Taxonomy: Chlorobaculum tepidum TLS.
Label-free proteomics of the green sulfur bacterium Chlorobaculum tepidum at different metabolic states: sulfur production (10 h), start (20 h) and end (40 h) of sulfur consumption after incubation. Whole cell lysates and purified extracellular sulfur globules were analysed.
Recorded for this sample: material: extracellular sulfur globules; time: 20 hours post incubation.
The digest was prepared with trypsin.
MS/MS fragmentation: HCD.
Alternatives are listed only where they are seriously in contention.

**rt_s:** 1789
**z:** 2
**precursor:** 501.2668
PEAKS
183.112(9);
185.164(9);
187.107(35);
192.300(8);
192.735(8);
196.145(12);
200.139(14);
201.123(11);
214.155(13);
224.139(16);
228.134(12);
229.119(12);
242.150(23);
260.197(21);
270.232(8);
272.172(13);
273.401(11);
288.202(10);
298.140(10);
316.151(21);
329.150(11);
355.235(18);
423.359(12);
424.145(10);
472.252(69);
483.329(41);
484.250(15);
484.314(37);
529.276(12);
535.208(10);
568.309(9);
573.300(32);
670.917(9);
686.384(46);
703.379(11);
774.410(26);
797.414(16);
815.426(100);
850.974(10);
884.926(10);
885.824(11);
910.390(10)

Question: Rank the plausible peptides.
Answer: SVELTPAER 0.99

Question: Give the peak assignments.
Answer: 472.252 y4; 573.300 y5; 686.384 y6; 815.426 y7; 187.107 b2; 316.151 b3; 797.414 y7-18; 298.140 b3-18; 201.123 int. VE-28; 229.119 int. VE

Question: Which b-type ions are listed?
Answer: b2 and b3.

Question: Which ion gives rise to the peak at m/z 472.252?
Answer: That peak, m/z 472.252, is y4: the last 4 residues (PAER), charge 1+.

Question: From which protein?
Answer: TPR domain protein (CT1998, Q8KB00), residues 310 to 318.